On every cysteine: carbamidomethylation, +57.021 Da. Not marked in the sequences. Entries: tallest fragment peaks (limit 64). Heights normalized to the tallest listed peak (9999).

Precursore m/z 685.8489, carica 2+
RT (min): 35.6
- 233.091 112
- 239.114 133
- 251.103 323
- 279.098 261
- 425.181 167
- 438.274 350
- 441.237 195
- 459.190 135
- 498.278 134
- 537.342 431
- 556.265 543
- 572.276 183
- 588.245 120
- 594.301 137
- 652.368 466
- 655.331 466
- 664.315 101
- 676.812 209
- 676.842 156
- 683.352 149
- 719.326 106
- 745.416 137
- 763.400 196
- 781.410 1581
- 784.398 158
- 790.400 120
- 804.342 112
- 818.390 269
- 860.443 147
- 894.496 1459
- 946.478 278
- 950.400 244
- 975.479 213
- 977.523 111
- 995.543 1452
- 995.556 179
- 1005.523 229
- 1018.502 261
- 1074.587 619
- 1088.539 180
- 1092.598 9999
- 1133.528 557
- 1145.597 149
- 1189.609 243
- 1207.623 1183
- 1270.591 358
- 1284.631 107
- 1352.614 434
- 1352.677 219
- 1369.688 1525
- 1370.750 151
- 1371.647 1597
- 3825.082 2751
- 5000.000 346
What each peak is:
251.103	a2
279.098	b2
438.274	y3
441.237	int(PTIE)
459.190	b4-H2O
498.278	y8 2+
537.342	y4
556.265	int(PTIED)
572.276	b5-H2O
652.368	y5
655.331	int(PTIEDV)
676.842	p-H2O 2+
719.326	b6
763.400	y6-H2O
781.410	y6
894.496	y7
995.543	y8
1074.587	y9-H2O
1092.598	y9
1189.609	y10-H2O
1207.623	y10
Match: YDPTIEDVYKK
Confidence: 0.99
Modified residues: none; Elemental formula: C63H95N13O21; Matched intensity: 63%; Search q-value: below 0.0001

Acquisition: The material is from Adineta vaga. Sample conditions: material: whole animal soluble protein extract. The proteins were cleaved with trypsin. Instrument for these spectra: timsTOF Pro.